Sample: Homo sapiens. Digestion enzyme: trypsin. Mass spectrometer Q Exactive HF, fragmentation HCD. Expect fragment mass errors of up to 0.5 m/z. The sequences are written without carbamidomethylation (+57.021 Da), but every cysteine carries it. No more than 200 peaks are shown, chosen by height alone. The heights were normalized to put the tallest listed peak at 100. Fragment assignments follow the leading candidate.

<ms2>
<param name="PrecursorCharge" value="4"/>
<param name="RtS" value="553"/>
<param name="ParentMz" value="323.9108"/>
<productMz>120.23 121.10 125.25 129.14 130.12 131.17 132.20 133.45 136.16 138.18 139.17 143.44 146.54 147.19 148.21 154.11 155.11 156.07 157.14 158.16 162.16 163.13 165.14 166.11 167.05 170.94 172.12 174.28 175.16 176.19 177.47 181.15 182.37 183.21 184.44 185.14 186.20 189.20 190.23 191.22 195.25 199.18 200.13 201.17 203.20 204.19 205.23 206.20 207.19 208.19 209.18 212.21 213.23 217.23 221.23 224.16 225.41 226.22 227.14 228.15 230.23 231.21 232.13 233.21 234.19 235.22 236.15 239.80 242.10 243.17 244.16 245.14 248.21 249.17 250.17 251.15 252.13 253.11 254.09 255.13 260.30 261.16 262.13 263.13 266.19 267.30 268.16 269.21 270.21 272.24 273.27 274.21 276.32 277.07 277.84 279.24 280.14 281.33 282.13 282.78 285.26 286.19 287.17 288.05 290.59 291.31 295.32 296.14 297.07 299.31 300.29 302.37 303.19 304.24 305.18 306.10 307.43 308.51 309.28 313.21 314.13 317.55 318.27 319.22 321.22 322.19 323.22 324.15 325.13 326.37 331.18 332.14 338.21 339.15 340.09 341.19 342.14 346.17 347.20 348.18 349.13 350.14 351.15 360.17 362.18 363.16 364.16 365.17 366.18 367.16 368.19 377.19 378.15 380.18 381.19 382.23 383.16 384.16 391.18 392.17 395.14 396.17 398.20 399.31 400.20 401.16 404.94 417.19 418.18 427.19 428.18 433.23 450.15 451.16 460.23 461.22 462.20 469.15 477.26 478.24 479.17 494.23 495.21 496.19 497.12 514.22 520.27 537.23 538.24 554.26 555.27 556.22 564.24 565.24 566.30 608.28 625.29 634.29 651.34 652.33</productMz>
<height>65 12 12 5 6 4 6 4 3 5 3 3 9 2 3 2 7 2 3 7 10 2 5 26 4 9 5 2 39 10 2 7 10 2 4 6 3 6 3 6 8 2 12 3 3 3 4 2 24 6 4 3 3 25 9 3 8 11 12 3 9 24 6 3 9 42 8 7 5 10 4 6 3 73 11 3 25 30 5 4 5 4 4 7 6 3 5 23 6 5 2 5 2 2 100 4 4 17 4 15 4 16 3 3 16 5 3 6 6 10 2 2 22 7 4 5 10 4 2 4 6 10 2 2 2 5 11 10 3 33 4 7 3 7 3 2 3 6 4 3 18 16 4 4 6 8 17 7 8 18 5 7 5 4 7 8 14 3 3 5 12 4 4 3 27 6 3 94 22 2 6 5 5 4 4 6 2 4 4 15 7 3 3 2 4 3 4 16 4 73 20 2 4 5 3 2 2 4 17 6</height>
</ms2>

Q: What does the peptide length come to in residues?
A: Residues: 10.

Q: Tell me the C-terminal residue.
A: R = arginine.

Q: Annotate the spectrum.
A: 120.23 -> immonium F, 175.16 -> y1, 249.17 -> b2-NH3, 266.19 -> b2, 277.84 -> y4 2+, 286.19 -> y2-NH3, 303.19 -> y2, 326.37 -> y5 2+, 363.16 -> b3-H2O, 364.16 -> b3-NH3, 381.19 -> b3, 400.20 -> y3-NH3 or y6 2+, 417.19 -> y3, 418.18 -> y3 isotope, 478.24 -> b4-NH3, 479.17 -> b4-NH3 isotope, 495.21 -> b4, 537.23 -> y4-NH3, 538.24 -> y4-NH3 isotope, 554.26 -> y4, 555.27 -> y4 isotope, 651.34 -> y5, 652.33 -> y5 isotope

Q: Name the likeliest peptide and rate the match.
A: KHDNFPHNQR (almost certain, 99%)

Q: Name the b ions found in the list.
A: b2, b3 and b4.

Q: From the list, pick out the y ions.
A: y1, y2, y3, y4 and y5.

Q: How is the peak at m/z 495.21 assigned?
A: m/z 495.21 represents b4, namely the first 4 residues (KHDN), charge 1+.